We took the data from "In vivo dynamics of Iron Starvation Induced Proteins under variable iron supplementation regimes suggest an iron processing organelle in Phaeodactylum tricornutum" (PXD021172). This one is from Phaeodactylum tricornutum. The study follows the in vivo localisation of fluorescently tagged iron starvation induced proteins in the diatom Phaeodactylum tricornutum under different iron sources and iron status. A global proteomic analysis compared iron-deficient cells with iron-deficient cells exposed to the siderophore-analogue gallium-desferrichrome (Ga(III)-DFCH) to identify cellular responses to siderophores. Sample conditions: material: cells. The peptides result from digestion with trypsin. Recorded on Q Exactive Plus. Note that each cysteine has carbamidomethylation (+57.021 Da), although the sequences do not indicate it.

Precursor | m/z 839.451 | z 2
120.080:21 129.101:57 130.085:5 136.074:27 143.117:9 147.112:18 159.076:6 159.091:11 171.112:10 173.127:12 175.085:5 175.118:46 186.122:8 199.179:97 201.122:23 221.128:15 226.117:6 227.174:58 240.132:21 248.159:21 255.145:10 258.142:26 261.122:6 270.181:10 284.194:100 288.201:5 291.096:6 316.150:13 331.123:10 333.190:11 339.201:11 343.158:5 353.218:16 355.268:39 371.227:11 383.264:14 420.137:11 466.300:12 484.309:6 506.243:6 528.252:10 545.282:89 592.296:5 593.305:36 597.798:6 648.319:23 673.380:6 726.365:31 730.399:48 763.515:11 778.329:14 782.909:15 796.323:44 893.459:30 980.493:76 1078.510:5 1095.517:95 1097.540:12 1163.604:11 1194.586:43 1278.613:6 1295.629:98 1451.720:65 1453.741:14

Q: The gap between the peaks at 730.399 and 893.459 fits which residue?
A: Delta = 163.060; match: tyrosine (Y) (residue mass 163.063).

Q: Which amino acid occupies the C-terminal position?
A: R = arginine.

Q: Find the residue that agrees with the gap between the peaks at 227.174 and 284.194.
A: They sit 57.020 apart, and that matches glycine (G) (residue mass 57.021).

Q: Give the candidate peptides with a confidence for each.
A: IIGVTVDSYGKPCLR (99%)

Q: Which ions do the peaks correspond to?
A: 175.12 is y1 | 288.20 is y2 | 545.28 is y4 | 673.38 is y5 | 730.40 is y6 | 893.46 is y7 | 980.49 is y8 | 1095.52 is y9 | 1194.59 is y10 | 597.80 is y10++ | 1295.63 is y11 | 648.32 is y11++ | 1451.72 is y13 | 726.37 is y13++ | 782.91 is y14++ | 227.17 is b2 | 284.19 is b3 | 383.26 is b4 | 484.31 is b5 | 528.25 is y4-NH3 | 1278.61 is y11-NH3 | 466.30 is b5-H2O | 199.18 is a2 | 355.27 is a4 | 143.12 is int(IG-CO) | 171.11 is int(IG) | 173.13 is int(VT-CO) | 186.12 is int(GK) | 201.12 is int(VT) | 240.13 is int(GVT-H2O) | 258.14 is int(GVT) | 270.18 is int(IGV) | 316.15 is int(TVD) | 371.23 is int(IGVT) | 136.07 is immonium Y

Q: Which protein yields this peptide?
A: Glycine cleavage system P protein (GDCP, B7G5Z8), residues 330 to 344.

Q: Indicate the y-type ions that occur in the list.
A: y1, y2, y4, y5, y6, y7, y8, y9, y10, y11, y13 and y14.

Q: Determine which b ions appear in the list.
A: b2, b3, b4 and b5.